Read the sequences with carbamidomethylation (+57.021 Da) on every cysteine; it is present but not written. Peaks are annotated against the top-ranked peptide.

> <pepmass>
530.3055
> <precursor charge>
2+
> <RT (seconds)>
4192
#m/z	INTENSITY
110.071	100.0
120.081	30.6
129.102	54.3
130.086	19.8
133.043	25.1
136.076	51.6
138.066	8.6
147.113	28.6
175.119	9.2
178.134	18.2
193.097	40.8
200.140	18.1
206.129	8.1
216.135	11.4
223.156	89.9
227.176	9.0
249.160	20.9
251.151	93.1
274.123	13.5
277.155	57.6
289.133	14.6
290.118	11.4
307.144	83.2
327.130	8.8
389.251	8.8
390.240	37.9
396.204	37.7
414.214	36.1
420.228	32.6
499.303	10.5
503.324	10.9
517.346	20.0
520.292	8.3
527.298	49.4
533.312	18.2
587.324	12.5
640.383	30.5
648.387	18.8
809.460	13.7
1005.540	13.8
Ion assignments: H immonium (110.071), y1-H2O (129.102), y1-NH3 (130.086), C(cam) immonium (133.043), Y immonium (136.076), y1 (147.113), a2 (223.156), int(II) (227.176), int(LY-CO) (249.160), b2 (251.151), int(LC) (274.123), int(LY) (277.155), y2-H2O (289.133), y2-NH3 (290.118), y2 (307.144), int(LYI) (390.240), b3-H2O (396.204), b3 (414.214), y3 (420.228), a4 (499.303), int(LYII) (503.324), b4 (527.298), y4 (533.312), b5 (640.383), y6 (809.460)
ID: HLYIILCK
Probability correct: 99%
Mods: only the fixed ones; Molecular formula: C50H82N12O11S; Precursor mass error: +1.7 ppm; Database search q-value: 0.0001; Measured neutral mass: 1058.596 Da; Residues the ladder does not order: H1-L2

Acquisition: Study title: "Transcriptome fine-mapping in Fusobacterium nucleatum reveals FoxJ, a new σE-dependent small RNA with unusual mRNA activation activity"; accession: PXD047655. Organism(s): Fusobacterium nucleatum subsp. nucleatum ATCC 23726. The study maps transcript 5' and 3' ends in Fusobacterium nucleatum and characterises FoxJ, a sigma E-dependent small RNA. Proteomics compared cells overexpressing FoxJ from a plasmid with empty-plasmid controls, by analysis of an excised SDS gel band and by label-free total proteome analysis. Experimental condition: strain: ATCC 23726; material: cells; genome: NZ_CP028109.1. For digestion, trypsin was used. Precursors were fragmented using HCD; instrument: Orbitrap Fusion.